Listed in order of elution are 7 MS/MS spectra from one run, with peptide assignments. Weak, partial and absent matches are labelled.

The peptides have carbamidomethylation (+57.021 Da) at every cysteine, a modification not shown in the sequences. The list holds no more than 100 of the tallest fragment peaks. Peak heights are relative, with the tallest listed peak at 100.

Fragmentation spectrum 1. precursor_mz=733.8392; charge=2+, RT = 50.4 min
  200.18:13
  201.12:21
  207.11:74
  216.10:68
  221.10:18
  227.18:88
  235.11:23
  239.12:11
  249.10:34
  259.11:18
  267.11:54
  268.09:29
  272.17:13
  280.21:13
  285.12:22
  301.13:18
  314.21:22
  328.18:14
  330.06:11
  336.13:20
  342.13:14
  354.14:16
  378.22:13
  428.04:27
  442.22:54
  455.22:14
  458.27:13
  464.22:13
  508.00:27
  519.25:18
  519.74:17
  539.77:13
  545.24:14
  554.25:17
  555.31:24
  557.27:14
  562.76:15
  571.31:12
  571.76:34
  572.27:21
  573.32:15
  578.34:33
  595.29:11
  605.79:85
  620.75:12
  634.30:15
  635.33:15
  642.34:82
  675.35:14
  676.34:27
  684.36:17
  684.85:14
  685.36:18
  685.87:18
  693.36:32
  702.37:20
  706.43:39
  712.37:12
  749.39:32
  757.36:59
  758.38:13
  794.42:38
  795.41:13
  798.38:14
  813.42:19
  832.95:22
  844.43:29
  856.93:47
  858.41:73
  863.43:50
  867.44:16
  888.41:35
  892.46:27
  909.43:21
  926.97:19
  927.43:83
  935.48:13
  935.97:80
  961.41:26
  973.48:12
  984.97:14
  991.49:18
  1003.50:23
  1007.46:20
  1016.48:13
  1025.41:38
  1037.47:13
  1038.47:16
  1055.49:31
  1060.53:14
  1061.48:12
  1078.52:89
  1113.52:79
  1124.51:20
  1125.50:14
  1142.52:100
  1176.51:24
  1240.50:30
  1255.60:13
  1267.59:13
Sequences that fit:
1) ILSQS(ph)TDSLNM(ox)R(+6) [98%]
Modified residues: phosphorylation on S5, oxidation on M11 and a heavy SILAC label on R12
Calculated mass: 1465.6579 Da
Share of listed intensity explained: 35%
Ion assignments: {"227.18": "b2", "314.21": "b3", "328.18": "y2", "378.22": "y3-CH4SO", "442.22": "y3", "464.22": "y8-H3PO4^2+", "555.31": "y4", "571.76": "y10-H3PO4^2+", "578.34": "y5-CH4SO", "620.75": "y10^2+", "642.34": "y5", "684.85": "prec-H3PO4^2+", "693.36": "y6-CH4SO", "757.36": "y6", "794.42": "y7-CH4SO", "858.41": "y7", "927.43": "y8-H3PO4", "961.41": "y8-CH4SO", "1007.46": "b9-H2O", "1025.41": "y8", "1055.49": "y9-H3PO4", "1142.52": "y10-H3PO4", "1176.51": "y10-CH4SO", "1240.50": "y10", "1255.60": "y11-H3PO4"}

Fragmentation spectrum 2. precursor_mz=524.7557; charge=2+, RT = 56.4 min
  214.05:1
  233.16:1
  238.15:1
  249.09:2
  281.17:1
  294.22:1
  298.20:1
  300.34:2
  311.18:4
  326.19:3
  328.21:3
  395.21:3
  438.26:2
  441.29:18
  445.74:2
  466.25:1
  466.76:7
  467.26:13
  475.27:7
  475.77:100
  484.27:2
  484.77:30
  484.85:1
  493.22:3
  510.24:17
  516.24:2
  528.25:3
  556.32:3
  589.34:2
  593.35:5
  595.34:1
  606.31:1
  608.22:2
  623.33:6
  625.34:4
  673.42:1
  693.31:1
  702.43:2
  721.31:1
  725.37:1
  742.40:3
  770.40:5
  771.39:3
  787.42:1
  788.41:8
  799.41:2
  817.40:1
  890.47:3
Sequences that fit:
1) R(+6)YS(ph)DIFR(+6) [99%]
Modified residues: a heavy SILAC label on R1, phosphorylation on S3 and a heavy SILAC label on R7
Calculated mass: 1047.4942 Da
Share of listed intensity explained: 63%
Ion assignments: {"298.20": "a2", "311.18": "y2-NH3", "326.19": "b2", "328.21": "y2", "395.21": "b3-H3PO4", "441.29": "y3", "475.77": "prec-H3PO4^2+", "510.24": "b4-H3PO4", "516.24": "prec-NH3^2+", "556.32": "y4", "608.22": "b4", "623.33": "b5-H3PO4", "625.34": "y5-H3PO4", "693.31": "a5", "721.31": "b5", "770.40": "b6-H3PO4", "788.41": "y6-H3PO4"}

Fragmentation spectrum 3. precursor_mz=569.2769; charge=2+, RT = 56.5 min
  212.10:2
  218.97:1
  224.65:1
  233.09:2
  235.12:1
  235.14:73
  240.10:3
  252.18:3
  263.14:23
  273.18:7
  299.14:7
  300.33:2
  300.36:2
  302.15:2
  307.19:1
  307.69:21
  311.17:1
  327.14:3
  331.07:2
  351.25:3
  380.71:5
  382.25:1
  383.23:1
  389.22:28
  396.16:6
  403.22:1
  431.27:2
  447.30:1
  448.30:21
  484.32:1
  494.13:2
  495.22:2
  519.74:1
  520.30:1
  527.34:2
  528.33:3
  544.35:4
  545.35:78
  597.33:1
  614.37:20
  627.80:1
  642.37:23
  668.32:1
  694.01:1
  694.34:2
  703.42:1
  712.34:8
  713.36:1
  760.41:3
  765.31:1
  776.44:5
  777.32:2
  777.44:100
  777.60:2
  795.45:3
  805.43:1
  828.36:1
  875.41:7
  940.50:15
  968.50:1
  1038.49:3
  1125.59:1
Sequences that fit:
1) VYYS(ph)PPVAR(+6) [99%]
Modified residues: phosphorylation on S4 and a heavy SILAC label on R9
Calculated mass: 1136.5363 Da
Share of listed intensity explained: 82%
Ion assignments: {"224.65": "y4^2+", "235.14": "a2", "252.18": "y2", "263.14": "b2", "273.18": "y5^2+", "299.14": "internal-YY-CO", "307.69": "y6-H3PO4^2+", "327.14": "internal-YY", "331.07": "internal-YS(ph)", "351.25": "y3", "389.22": "y7-H3PO4^2+", "431.27": "y4-NH3", "448.30": "y4", "494.13": "internal-YYS(ph)", "495.22": "b4-H3PO4", "519.74": "y8^2+", "528.33": "y5-NH3", "545.35": "y5", "614.37": "y6-H3PO4", "694.34": "y6-H2O", "712.34": "y6", "777.44": "y7-H3PO4", "875.41": "y7", "940.50": "y8-H3PO4", "1038.49": "y8"}

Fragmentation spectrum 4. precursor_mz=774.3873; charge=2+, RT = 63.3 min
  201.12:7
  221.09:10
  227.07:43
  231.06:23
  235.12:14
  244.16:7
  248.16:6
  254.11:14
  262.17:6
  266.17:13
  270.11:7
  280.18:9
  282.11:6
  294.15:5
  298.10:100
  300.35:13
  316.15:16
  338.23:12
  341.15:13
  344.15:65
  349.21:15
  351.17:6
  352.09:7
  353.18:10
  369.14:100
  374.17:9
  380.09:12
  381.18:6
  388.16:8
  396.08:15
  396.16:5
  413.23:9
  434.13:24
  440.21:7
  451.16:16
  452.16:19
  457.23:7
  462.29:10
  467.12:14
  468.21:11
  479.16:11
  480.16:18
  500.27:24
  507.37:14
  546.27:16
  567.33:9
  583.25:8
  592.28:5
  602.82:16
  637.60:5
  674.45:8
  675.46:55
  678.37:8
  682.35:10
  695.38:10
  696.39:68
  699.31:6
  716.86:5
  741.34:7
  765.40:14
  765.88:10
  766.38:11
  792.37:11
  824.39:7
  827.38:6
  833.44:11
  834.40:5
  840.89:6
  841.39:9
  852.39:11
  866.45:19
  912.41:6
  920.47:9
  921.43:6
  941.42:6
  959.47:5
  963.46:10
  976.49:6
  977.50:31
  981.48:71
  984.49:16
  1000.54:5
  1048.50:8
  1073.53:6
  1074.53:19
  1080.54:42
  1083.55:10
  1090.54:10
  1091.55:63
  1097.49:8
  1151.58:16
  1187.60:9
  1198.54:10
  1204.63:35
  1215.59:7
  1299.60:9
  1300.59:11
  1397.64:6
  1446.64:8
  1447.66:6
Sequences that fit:
1) DDILNGSHPVSFDK(+4) [99%]
Modified residues: a SILAC label on K14
Calculated mass: 1546.7565 Da
Share of listed intensity explained: 33%
Ion assignments: {"231.06": "b2", "248.16": "y2-H2O", "266.17": "y2", "316.15": "a3", "344.15": "b3", "396.16": "internal-NGSH", "413.23": "y3", "457.23": "b4", "500.27": "y4", "546.27": "y10^2+", "602.82": "y11^2+", "678.37": "y6-H2O", "696.39": "y6", "699.31": "b13^2+", "765.88": "prec-NH3^2+", "766.38": "prec-NH3^2+ M+1", "824.39": "a8", "833.44": "y7", "852.39": "b8", "920.47": "y8", "977.50": "y9", "1048.50": "b10", "1073.53": "y10-H2O", "1074.53": "y10-NH3", "1091.55": "y10", "1187.60": "y11-NH3", "1204.63": "y11", "1397.64": "b13"}

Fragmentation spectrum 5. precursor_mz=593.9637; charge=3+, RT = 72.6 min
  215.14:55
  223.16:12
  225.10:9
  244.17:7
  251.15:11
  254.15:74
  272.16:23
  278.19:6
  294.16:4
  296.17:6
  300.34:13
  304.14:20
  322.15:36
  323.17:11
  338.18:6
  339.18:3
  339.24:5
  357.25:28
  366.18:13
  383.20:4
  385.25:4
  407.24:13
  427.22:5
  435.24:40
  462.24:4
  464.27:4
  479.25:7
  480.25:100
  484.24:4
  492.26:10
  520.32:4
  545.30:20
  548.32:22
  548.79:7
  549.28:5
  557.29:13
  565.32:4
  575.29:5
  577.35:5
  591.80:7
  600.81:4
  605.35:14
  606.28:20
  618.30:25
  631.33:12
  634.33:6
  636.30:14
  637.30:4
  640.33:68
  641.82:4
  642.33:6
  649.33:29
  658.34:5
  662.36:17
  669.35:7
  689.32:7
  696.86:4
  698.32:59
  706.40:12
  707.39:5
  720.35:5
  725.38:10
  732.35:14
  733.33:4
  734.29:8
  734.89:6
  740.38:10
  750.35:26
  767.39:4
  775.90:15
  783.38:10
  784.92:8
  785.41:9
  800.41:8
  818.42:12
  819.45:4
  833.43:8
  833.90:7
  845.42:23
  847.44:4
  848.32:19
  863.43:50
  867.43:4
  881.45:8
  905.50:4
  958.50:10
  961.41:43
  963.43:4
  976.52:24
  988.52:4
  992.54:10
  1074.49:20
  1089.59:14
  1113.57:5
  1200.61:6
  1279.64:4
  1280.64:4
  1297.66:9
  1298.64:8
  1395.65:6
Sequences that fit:
1) LTGIPSHILNSS(ph)PSDR(+6) [75%]
2) LTGIPSHILNS(ph)SPSDR(+6) [20%]
Ion assignments (best match): {"215.14": "b2", "223.16": "internal-HI-CO", "225.10": "internal-SH", "244.17": "a3", "251.15": "internal-HI", "254.15": "b3-H2O", "272.16": "b3", "296.17": "y2", "304.14": "internal-PSH-H2O", "322.15": "internal-PSH", "338.18": "internal-SHI", "357.25": "a4", "366.18": "y3-NH3", "383.20": "y3", "385.25": "b4", "435.24": "internal-IPSH", "462.24": "y4-H2O", "480.25": "y4", "549.28": "y5-H3PO4", "557.29": "y10-H3PO4^2+", "600.81": "y11-H3PO4^2+", "606.28": "y10^2+", "636.30": "y6-H3PO4", "641.82": "b12-H2O^2+", "642.33": "b12-H2O^2+ M+1", "649.33": "y12-H3PO4^2+", "662.36": "internal-PSHILN", "689.32": "y12-H2O^2+", "698.32": "y12^2+", "706.40": "b7", "734.29": "y6", "750.35": "y7-H3PO4", "783.38": "y14^2+", "784.92": "y15-H3PO4^2+", "785.41": "y15-H3PO4^2+ M+1", "833.90": "y15^2+", "848.32": "y7", "863.43": "y8-H3PO4", "961.41": "y8", "976.52": "y9-H3PO4", "1074.49": "y9", "1113.57": "y10-H3PO4", "1200.61": "y11-H3PO4", "1297.66": "y12-H3PO4", "1395.65": "y12"}

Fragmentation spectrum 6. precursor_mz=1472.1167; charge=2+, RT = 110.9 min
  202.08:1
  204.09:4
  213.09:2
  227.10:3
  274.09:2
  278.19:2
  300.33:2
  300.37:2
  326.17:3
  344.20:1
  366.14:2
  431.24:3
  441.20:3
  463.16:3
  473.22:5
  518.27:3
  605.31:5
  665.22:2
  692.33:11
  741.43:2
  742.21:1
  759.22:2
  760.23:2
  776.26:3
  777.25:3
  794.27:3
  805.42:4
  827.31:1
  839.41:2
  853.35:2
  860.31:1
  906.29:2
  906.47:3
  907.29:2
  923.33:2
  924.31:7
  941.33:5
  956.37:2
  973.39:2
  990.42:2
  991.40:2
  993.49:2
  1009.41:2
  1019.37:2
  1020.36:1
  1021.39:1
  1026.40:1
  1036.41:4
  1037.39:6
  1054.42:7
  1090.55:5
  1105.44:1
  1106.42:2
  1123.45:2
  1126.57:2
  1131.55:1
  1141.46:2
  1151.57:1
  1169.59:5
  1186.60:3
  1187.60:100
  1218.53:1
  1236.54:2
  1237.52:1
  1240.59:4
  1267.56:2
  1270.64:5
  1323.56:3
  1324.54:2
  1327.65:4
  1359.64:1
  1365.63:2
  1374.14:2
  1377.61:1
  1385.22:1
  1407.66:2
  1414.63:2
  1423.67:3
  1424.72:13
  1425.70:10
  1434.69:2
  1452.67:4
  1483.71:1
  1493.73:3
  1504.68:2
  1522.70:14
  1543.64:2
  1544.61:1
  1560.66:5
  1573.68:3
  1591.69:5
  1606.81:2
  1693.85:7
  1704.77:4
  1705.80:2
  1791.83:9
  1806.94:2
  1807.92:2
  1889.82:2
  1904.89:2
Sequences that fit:
1) NSNM(ox)SDEFISLS(ph)PGT(ph)PPSTLSSSSYR(+6) [98%]
Modified residues: oxidation on M4, phosphorylation on S12, phosphorylation on T15 and a heavy SILAC label on R26
Calculated mass: 2942.2026 Da
Share of listed intensity explained: 62%
Ion assignments: {"202.08": "b2", "344.20": "y2", "431.24": "y3", "463.16": "b4", "518.27": "y4", "605.31": "y5", "665.22": "b6", "692.33": "y6", "776.26": "b7-H2O", "777.25": "b7-NH3", "794.27": "b7", "805.42": "y7", "906.47": "y8", "923.33": "b8-H2O", "924.31": "b8-NH3", "941.33": "b8", "990.42": "b9-CH4SO", "1036.41": "b9-H2O", "1037.39": "b9-NH3", "1054.42": "b9", "1090.55": "y10", "1123.45": "b10-H2O", "1141.46": "b10", "1169.59": "y11-H2O", "1187.60": "y11", "1236.54": "b11-H2O", "1237.52": "b11-NH3", "1270.64": "y12-H3PO4", "1323.56": "b12-H3PO4", "1327.65": "y13-H3PO4", "1424.72": "y14-H3PO4", "1504.68": "y14-H2O", "1522.70": "y14", "1791.83": "y17-H3PO4", "1889.82": "y17"}

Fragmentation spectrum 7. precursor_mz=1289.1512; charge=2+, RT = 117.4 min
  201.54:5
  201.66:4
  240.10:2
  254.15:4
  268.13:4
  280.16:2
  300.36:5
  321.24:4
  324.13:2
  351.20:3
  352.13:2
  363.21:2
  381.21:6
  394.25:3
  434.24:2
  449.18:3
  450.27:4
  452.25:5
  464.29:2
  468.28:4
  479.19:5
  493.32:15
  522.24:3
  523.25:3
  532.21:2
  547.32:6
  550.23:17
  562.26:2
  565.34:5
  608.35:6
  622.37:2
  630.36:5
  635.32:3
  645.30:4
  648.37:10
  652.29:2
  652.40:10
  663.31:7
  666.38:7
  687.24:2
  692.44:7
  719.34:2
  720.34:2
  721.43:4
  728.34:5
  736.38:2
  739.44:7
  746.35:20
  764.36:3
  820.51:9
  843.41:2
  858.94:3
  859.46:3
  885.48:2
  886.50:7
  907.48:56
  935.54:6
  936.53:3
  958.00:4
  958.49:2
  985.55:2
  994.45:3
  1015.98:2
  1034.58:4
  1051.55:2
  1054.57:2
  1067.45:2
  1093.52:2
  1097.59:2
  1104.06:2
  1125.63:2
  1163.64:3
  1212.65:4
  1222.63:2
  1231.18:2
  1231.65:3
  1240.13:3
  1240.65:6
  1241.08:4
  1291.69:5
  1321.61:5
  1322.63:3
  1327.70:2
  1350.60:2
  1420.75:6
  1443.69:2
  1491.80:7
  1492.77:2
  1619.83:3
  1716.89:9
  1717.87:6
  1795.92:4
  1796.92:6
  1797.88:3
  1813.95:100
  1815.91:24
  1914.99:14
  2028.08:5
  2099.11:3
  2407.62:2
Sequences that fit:
1) T(ph)PSLALTPPQAEQEVDVLDVNVR(+6) [65%]
2) TPS(ph)LALTPPQAEQEVDVLDVNVR(+6) [30%]
Ion assignments (best match): {"268.13": "b3-H3PO4", "381.21": "b4-H3PO4", "394.25": "y3", "452.25": "b5-H3PO4", "479.19": "b4", "493.32": "y4", "522.24": "a5", "532.21": "b5-H2O", "550.23": "b5", "565.34": "b6-H3PO4", "608.35": "y5", "635.32": "a6", "645.30": "b6-H2O", "663.31": "b6", "666.38": "b7-H3PO4", "721.43": "y6", "746.35": "b7-H2O", "764.36": "b7", "820.51": "y7", "843.41": "b8-H2O", "858.94": "y15^2+", "907.48": "y16^2+", "935.54": "y8", "958.00": "y17^2+", "1034.58": "y9", "1097.59": "y20-H2O^2+", "1163.64": "y10", "1291.69": "y11", "1420.75": "y12", "1491.80": "y13", "1619.83": "y14", "1716.89": "y15", "1795.92": "y16-H2O", "1796.92": "y16-NH3", "1813.95": "y16", "1914.99": "y17", "2028.08": "y18", "2099.11": "y19"}

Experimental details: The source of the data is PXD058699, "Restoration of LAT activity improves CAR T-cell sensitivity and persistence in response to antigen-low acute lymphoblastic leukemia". The sample was prepared from Homo sapiens. Sample conditions: strain: Jurkat (CD22BBz CAR clone) co-incubated with NALM6; material: cells; time: 15 min co-incubation; extract: phosphopeptides (TiO2 and Fe-NTA enrichment); fraction: high pH fraction 11. Enzyme used for proteolysis: trypsin. Measured on Q Exactive HF-X (HCD).